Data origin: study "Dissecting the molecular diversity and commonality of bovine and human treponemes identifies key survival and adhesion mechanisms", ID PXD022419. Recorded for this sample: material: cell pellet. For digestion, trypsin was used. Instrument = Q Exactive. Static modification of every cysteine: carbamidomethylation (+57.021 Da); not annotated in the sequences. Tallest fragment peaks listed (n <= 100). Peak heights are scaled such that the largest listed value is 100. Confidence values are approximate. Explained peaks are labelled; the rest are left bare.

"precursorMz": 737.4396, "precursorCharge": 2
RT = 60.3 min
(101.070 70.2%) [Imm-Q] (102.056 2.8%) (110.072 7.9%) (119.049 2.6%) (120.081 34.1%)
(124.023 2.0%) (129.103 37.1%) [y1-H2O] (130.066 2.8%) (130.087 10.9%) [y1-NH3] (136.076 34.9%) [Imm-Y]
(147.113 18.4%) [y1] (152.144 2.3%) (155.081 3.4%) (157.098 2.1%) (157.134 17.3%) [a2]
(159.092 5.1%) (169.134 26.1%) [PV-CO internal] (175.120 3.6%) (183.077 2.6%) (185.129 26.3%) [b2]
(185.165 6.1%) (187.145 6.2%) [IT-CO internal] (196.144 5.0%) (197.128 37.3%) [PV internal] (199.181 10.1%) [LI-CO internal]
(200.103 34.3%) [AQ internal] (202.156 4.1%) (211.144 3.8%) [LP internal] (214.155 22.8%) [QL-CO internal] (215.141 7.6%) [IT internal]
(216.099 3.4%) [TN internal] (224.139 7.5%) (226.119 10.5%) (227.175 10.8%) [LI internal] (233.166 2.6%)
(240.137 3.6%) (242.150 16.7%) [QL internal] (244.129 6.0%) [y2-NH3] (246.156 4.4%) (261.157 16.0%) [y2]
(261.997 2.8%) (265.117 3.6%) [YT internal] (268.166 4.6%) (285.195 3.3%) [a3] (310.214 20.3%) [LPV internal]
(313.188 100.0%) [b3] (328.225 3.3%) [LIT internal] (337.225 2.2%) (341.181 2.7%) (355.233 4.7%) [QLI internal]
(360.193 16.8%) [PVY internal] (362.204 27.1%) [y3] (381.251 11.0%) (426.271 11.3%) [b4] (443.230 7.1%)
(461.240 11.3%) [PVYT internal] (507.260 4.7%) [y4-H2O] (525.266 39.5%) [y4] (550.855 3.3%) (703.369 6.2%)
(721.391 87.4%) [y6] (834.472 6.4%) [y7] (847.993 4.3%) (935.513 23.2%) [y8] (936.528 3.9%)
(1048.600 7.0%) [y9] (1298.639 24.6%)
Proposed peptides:
1. IAQLITLPVYTNK, probability 0.99
Chemical formula: C69H116N16O19
Theoretical neutral mass: 1472.8603 Da
Intensity explained: 81%
Cleavages seen: 10 of 12
Measured neutral mass: 1472.865 Da
Order not shown by the fragments: I1-A2, P8-V9